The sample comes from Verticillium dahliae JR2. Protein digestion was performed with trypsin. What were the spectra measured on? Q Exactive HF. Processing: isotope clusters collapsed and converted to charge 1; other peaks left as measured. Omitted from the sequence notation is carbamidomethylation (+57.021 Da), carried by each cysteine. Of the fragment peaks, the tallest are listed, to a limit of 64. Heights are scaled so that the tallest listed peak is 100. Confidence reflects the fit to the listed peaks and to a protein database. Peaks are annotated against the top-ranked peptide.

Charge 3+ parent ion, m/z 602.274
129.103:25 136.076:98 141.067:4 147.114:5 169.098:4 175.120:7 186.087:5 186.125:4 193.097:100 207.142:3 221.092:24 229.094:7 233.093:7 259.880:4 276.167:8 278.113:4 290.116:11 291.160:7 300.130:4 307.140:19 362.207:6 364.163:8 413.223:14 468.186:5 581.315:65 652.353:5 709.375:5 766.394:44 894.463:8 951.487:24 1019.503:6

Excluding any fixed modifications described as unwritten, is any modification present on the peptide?
No, none.

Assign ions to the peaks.
136.076 [immonium Y], 169.098 [int(AP)], 175.120 [y(1)], 186.087 [int(NA)], 193.097 [a(2)], 221.092 [b(2)], 229.094 [int(GGN)], 276.167 [y(2)], 278.113 [b(3)], 291.160 [y(5)++], 300.130 [int(GGNA)], 413.223 [y(3)], 581.315 [y(5)], 652.353 [y(6)], 709.375 [y(7)], 766.394 [y(8)], 894.463 [y(10)], 951.487 [y(11)]

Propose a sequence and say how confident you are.
1) GYGGGYGGNAGGAGGAPAHTR (very strong, 99%)